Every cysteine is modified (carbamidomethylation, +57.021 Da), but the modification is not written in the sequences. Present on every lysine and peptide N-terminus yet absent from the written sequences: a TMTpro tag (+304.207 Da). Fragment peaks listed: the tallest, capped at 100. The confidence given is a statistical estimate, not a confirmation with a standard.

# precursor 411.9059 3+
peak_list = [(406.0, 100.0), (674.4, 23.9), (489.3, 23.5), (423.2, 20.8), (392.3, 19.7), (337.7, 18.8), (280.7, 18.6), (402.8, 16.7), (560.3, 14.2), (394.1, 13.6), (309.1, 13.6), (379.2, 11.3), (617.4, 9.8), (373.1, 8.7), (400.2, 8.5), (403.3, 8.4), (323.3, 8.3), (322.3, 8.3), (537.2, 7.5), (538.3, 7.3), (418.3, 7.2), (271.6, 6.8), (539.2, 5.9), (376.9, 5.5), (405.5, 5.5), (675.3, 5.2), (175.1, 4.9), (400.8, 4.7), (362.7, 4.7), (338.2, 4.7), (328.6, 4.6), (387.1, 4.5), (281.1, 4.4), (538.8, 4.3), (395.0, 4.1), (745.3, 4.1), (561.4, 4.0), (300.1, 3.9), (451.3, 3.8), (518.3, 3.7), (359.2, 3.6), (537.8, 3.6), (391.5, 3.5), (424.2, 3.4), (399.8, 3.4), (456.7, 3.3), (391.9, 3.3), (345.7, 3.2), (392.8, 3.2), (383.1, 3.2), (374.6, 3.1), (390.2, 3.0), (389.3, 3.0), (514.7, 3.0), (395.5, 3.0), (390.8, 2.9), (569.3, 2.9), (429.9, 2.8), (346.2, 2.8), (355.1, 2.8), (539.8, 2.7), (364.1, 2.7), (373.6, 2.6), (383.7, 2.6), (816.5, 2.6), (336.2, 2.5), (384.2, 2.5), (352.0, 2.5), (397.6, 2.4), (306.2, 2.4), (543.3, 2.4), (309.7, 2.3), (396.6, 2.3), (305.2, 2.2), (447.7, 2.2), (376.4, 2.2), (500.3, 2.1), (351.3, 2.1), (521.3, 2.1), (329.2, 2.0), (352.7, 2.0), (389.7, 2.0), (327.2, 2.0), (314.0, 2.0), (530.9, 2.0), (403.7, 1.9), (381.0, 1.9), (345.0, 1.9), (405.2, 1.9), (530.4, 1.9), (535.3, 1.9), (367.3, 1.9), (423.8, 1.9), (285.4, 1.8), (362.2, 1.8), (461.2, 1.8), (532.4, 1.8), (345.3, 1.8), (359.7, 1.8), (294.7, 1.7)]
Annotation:
175.1: y1+ +R
322.3: y2+ +F
423.2: y3+ +T
280.7: y4++ +H
745.3: y7+ +AGG
373.1: y7++
816.5: y8+ +A
418.3: b1+ +L
489.3: b2+ +A
309.1: y5++ or b4++
337.7: y6++ or b5++
560.3: y4+ or b3+
617.4: y5+ or b4+
674.4: b5+ or y6+
406.0: prec-H2O+++
Suggested sequence: LAAGGHTFR
ID confidence: high
Formula: C49[13C]7H89N15[15N]2O14; Share of listed intensity explained: 46%; Bond coverage: 6 of 8; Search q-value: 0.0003; Source protein: Putative cellulose-binding protein (KY5_1615, A0A291Q569); Neutral mass: 1232.696 Da; Residues whose order the peaks leave open: A3-G5

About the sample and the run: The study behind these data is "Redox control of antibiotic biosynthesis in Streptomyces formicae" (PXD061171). Biological source: Streptomyces formicae. Sample conditions: material: whole-cell biomass; medium: SFM agar; time: 5 days growth. Protein cleavage by trypsin. Spectra from Orbitrap Eclipse, fragmentation method CID. Fragment m/z values are accurate only to about 0.5.